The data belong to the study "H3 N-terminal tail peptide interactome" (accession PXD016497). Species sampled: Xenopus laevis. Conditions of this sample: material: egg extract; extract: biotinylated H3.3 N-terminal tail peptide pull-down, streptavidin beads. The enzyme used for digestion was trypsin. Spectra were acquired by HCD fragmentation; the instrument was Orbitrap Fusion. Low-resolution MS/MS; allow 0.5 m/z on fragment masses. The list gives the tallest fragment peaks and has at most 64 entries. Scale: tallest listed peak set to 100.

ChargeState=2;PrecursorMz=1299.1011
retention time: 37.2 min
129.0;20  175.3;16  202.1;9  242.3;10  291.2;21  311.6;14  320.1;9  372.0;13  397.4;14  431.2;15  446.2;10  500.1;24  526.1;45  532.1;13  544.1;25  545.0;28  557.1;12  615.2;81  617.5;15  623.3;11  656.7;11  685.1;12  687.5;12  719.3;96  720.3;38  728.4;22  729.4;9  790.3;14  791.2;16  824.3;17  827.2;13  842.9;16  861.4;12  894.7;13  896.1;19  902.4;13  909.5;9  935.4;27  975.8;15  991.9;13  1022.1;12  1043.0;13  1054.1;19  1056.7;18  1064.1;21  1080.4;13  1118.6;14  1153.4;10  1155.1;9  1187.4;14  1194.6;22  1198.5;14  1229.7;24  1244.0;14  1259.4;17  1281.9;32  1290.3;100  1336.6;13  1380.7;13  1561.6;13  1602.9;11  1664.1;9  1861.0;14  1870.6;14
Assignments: {"129.0": "y1-H2O", "372.0": "b3", "526.1": "b5-H2O", "544.1": "b5", "615.2": "b6", "719.3": "y7", "720.3": "y7 M+1", "728.4": "b7", "729.4": "b7 M+1", "790.3": "y8", "935.4": "y18²⁺", "991.9": "y19²⁺", "1194.6": "y12", "1290.3": "parent-H2O²⁺"}
Possible identities:
1. [Acetyl]-AEETAALSTEKTEDTSTAPSTSAEK	probable
Chemical formula: C105H173N27O49; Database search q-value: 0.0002; Precursor neutral mass: 2596.188 Da